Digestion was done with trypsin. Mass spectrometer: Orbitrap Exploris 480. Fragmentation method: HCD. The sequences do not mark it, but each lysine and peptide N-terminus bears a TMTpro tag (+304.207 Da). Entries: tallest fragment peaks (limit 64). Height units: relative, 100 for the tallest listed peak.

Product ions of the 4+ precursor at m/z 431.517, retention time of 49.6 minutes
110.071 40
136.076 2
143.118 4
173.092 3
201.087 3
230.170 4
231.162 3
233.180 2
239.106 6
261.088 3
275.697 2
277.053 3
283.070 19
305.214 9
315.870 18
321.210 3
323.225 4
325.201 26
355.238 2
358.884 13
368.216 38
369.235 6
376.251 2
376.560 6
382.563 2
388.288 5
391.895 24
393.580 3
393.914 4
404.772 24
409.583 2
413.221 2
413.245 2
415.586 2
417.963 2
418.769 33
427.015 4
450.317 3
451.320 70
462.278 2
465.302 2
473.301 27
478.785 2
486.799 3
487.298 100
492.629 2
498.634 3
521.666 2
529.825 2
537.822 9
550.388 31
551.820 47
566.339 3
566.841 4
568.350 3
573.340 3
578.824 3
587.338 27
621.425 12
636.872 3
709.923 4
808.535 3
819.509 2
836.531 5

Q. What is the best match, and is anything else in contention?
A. RLYVHEAVK (0.99)

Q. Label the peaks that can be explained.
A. y1 = 451.320, y2 = 550.388, y2++ = 275.697, y3 = 621.425, b1++ = 231.162, b3++ = 369.235, b4 = 836.531, b4++ = 418.769, b5++ = 487.298, b5+++ = 325.201, b6++ = 551.820, b6+++ = 368.216, b7++ = 587.338, b7+++ = 391.895, b8++ = 636.872, b4-NH3 = 819.509, b5-NH3++ = 478.785, b7-NH3++ = 578.824, a4 = 808.535, precursor-H2O++++ = 427.015, int. EA-CO = 173.092, int. EA = 201.087, immonium H = 110.071, immonium Y = 136.076, whole tag = 305.214

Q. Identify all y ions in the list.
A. y1, y2 and y3.

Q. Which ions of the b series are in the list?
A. b1, b3, b4, b5, b6, b7 and b8.